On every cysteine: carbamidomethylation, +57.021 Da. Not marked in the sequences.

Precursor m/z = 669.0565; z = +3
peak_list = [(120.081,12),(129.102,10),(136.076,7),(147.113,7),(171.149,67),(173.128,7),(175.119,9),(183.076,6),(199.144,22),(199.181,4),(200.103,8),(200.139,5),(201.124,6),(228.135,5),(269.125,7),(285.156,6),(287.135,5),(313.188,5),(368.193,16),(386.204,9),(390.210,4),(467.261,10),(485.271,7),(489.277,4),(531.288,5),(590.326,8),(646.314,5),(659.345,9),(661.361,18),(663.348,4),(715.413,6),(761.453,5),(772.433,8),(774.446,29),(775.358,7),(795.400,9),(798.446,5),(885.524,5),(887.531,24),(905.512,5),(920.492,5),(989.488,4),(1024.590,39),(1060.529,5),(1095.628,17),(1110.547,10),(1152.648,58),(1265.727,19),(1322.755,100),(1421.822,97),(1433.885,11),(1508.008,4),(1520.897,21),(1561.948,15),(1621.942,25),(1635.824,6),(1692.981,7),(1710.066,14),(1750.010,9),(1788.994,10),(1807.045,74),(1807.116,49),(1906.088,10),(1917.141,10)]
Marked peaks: y1 (175.12), y4 (390.21), y5 (489.28), y6 (590.33), y7 (661.36), y8 (774.45), y9 (887.53), y10 (1024.59), y11 (1095.63), y12 (1152.65), y13 (1265.73), y14 (1322.76), y15 (1421.82), y16 (1520.90), y17 (1621.94), y18 (1692.98), y19 (1750.01), y21 (1906.09), b2 (199.14), b4 (313.19), b6 (485.27), y20-H2O (1788.99), b6-H2O (467.26), a2 (171.15), int(TV-CO) (173.13), int(TV) (201.12), int(GLG) (228.14), int(VGGA) (285.16), int(GGAT) (287.14)
Ranking:
#1 VVGGATVVGLGAHLIATVASGR (confident, 99%)
Calculated mass: 2004.1480 Da
Mass error: -0.2 ppm
Share of listed intensity explained: 63%
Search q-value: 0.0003
Precursor neutral mass: 2004.148 Da

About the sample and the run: Protease used: trypsin. Run on Orbitrap Exploris 480.